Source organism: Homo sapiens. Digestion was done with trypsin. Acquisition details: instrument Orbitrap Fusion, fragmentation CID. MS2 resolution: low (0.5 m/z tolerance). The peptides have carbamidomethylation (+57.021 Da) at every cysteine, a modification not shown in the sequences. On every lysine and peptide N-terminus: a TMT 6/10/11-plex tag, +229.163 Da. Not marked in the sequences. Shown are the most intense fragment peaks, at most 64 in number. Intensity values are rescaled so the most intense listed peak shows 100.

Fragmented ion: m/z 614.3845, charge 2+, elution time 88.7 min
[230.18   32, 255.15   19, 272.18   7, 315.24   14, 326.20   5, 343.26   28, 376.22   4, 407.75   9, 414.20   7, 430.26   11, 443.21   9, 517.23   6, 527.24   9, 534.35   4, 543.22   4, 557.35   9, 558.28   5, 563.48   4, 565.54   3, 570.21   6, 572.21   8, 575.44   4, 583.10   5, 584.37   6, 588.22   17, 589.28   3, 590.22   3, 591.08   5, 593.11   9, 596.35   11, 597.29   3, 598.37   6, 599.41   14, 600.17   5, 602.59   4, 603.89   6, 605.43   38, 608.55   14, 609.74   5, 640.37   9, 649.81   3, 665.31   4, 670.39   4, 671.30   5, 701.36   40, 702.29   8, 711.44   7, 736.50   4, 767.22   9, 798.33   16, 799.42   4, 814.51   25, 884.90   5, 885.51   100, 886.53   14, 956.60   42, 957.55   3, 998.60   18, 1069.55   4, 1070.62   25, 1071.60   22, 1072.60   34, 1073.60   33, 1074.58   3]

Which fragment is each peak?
{"y2-NH3": 255.15, "y2": 272.18, "a1": 315.24, "y3-NH3": 326.20, "b1 or y3": 343.26, "y4": 414.20, "b2": 430.26, "y9^2": 443.21, "b3": 517.23, "y5": 527.24, "b4": 588.22, "b4+i": 589.28, "prec-H2O^2": 605.43, "y6": 640.37, "b5": 701.36, "b5+i": 702.29, "y7": 711.44, "y8": 798.33, "y8+i": 799.42, "b6": 814.51, "y9": 885.51, "y9+i": 886.53, "b8": 956.60, "b8+i": 957.55}

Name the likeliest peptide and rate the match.
LSSAIIAAPR
Posterior probability: 99%

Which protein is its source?
Neurocan core protein (NCAN, O14594), residues 184 to 193.

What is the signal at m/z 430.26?
m/z 430.26 is due to b2, that is, the first 2 residues (LS), charge 1+.